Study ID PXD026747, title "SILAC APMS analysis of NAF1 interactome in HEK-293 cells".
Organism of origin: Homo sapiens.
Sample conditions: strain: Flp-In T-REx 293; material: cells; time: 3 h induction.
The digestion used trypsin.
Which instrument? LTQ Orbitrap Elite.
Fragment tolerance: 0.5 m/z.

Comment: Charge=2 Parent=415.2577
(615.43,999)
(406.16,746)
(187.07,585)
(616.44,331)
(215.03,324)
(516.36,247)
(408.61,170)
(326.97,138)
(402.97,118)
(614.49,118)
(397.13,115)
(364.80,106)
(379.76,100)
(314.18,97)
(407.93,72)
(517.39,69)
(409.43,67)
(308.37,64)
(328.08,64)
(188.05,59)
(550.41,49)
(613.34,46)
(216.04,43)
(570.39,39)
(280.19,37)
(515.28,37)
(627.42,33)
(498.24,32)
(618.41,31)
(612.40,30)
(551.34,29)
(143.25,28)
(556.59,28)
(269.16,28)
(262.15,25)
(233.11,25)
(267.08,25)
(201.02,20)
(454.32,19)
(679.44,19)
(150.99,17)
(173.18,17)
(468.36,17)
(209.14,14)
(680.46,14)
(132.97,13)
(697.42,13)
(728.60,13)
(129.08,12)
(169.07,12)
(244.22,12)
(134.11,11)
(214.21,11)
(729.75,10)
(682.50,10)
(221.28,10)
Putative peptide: TLVVHEK[+4.0251]
Confidence: secure, 98%
Mods: a SILAC label on K7
Molecular formula: C37H60[2H]4N10O11
Precursor error: +0.2 ppm
Matched intensity: 69%
Bonds covered: 5 of 6
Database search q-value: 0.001
Species: Homo sapiens
Measured neutral mass: 828.501 Da
Peak identities: 280.19 = y2 | 516.36 = y4 | 615.43 = y5 | 308.37 = y5++ | 364.80 = y6++ | 215.03 = b2 | 314.18 = b3 | 550.41 = b5 | 679.44 = b6 | 262.15 = y2-H2O | 498.24 = y4-H2O | 187.07 = a2 | 406.16 = parent-H2O++ | 517.39 = y4 iso1 | 616.44 = y5 iso1